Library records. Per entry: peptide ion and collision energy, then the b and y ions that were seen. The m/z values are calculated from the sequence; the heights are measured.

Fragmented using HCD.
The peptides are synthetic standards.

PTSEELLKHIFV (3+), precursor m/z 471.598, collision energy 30
118.086 [0.35] y1
199.108 [0.39] b2
265.155 [0.77] y2
286.140 [0.04] b3
415.182 [0.11] b4
515.298 [0.08] y4
518.277 [1.00] b9++
544.225 [0.25] b5
574.819 [0.94] b10++
607.843 [0.14] y10++
643.393 [0.15] y5
648.353 [0.18] b11++
657.309 [0.22] b6
658.366 [0.23] y11++
756.477 [0.12] y6
770.393 [0.13] b7
898.488 [0.12] b8
998.603 [0.05] y8

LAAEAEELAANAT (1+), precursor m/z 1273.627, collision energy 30
185.128 [0.14] b2
256.166 [0.18] b3
385.208 [0.46] b4
456.245 [0.34] b5
585.288 [0.59] b6
714.330 [1.00] b7
827.415 [0.47] b8
898.452 [0.30] b9
969.489 [0.11] b10
1083.532 [0.07] b11
1154.569 [0.20] b12

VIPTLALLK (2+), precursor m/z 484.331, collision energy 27
147.113 [0.02] y1
213.160 [0.16] b2
373.281 [0.01] y3
378.255 [1.00] y7++
444.318 [0.02] y4
557.402 [0.05] y5
658.450 [0.07] y6
755.503 [0.67] y7

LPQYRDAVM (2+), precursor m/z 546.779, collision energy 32
150.058 [0.42] y1
211.144 [0.08] b2
249.127 [0.08] y2
339.203 [0.02] b3
387.201 [0.03] b6++
422.719 [0.11] b7++
435.191 [0.01] y4
472.253 [0.02] b8++
490.237 [1.00] y8++
591.292 [0.07] y5
658.367 [0.01] b5
754.355 [0.40] y6
773.394 [0.04] b6
844.431 [0.19] b7
882.414 [0.59] y7
943.500 [0.15] b8
979.467 [0.49] y8

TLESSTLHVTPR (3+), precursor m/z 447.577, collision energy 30
175.119 [0.17] y1
215.139 [0.56] b2
272.172 [0.27] y2
305.177 [0.44] y5++
344.182 [0.03] b3
361.719 [0.22] y6++
373.219 [0.44] y3
412.243 [0.12] y7++
455.759 [0.17] y8++
472.288 [0.64] y4
499.275 [0.62] y9++
563.796 [1.00] y10++
609.347 [0.85] y5
620.338 [0.15] y11++
722.431 [0.26] y6
823.478 [0.13] y7
910.510 [0.14] y8
997.543 [0.09] y9

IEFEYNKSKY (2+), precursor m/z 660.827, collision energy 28
182.081 [0.07] y1
243.134 [0.92] b2
310.176 [0.10] y2
390.202 [0.11] b3
397.208 [0.08] y3
401.708 [0.02] y6++
466.230 [0.01] y7++
519.245 [0.08] b4
525.303 [0.09] y4
539.764 [0.70] y8++
570.290 [0.12] b9++
604.285 [0.30] y9++
639.346 [0.13] y5
682.308 [0.08] b5
796.351 [0.02] b6
802.409 [0.38] y6
924.446 [0.02] b7
931.452 [0.34] y7
1011.478 [0.09] b8
1078.520 [1.00] y8
1139.573 [0.03] b9
1207.563 [0.23] y9

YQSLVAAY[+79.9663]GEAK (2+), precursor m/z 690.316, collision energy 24
147.113 [0.02] y1
218.150 [0.04] y2
292.129 [0.62] b2
379.161 [0.14] b3
404.214 [0.05] y4
492.245 [0.10] b4
591.314 [0.11] b5
608.784 [0.06] y11++
647.244 [0.11] y5
662.351 [0.03] b6
718.281 [0.24] y6
733.388 [0.02] b7
789.318 [0.81] y7
888.386 [0.51] y8
1001.470 [0.19] y9
1088.502 [1.00] y10
1162.482 [0.01] b10

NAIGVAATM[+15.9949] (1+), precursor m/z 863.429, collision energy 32
166.053 [0.47] y1
186.087 [0.45] b2
267.101 [1.00] y2
299.171 [0.77] b3
338.138 [0.25] y3
356.193 [0.69] b4
409.175 [0.21] y4
455.261 [0.20] b5
526.298 [0.15] b6
565.265 [0.07] y6
597.336 [0.06] b7
678.349 [0.04] y7
698.383 [0.02] b8

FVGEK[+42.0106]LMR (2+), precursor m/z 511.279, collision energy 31
175.119 [0.04] y1
247.144 [0.09] b2
295.178 [0.01] y4++
304.166 [0.01] b3
306.159 [0.03] y2
388.210 [0.02] y6++
419.243 [0.04] y3
437.744 [0.04] y7++
589.349 [0.09] y4
718.392 [0.04] y5
775.413 [1.00] y6
874.482 [0.08] y7

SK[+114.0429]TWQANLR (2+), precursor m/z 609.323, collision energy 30
175.119 [0.08] y1
288.203 [0.04] y2
330.177 [0.24] b2
402.246 [0.07] y3
431.225 [0.16] b3
473.283 [0.22] y4
565.807 [0.05] y8++
601.342 [0.28] y5
617.304 [0.02] b4
745.363 [0.02] b5
787.421 [0.45] y6
888.469 [1.00] y7

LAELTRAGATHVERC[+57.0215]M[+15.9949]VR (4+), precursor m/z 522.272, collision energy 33
175.119 [0.04] y1
185.128 [0.17] b2
314.171 [0.02] b3
369.181 [0.02] y5++
483.236 [0.01] y7++
520.261 [0.01] y13+++
551.766 [0.01] y8++
553.944 [0.07] y14+++
591.638 [0.19] y15+++
602.290 [0.01] y9++
634.653 [0.94] y16+++
637.989 [0.09] b17+++
658.332 [1.00] y17+++
666.319 [0.02] y11++
701.838 [0.02] y12++